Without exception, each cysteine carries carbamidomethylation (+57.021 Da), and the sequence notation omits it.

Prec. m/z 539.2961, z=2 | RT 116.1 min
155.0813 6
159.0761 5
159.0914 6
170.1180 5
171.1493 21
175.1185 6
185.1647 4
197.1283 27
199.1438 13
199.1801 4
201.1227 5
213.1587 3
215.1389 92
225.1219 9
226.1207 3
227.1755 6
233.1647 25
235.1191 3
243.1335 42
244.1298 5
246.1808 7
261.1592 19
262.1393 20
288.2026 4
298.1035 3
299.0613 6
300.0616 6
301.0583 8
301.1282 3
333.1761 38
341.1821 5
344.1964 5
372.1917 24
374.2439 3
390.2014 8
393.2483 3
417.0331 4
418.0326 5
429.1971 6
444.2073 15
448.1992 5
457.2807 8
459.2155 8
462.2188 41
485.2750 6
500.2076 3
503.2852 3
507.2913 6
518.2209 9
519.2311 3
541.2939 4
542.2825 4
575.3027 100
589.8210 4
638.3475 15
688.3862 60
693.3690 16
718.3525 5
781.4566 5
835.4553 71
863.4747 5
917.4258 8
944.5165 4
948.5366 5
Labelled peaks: 262.14: y2, 333.18: y3, 462.22: y4, 575.30: y5, 688.39: y6, 835.46: y7, 948.54: y8, 243.13: b2, 390.20: b3, 503.29: b4, 244.13: y2-18, 444.21: y4-18, 225.12: b2-18, 372.19: b3-18, 485.28: b4-18, 215.14: a2, 199.18: internal LL-28, 227.18: internal LL, 233.16: internal LF-28, 261.16: internal LF, 374.24: internal LFL, 429.20: internal LEAD
Proposed peptide: ELFLLEADK
Estimated probability: 99%
Alternatives: none close
Calculated mass: 1076.5754 Da
Cleavages seen: 7 of 8
Protein's organism: Aquifex aeolicus
Residues whose order the peaks leave open: D8-K9

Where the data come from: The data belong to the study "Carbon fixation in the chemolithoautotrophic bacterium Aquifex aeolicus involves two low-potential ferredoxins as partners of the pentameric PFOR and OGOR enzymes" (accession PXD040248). Sample species: Aquifex aeolicus. Sample conditions: strain: VF5; material: cells; medium: SME mineral medium with thiosulfate under H2/CO2; time: late exponential phase; extract: total protein extract (5% SDS), S-Trap digestion. The enzyme used for digestion was trypsin. Spectra were acquired by HCD fragmentation; the instrument was Q Exactive.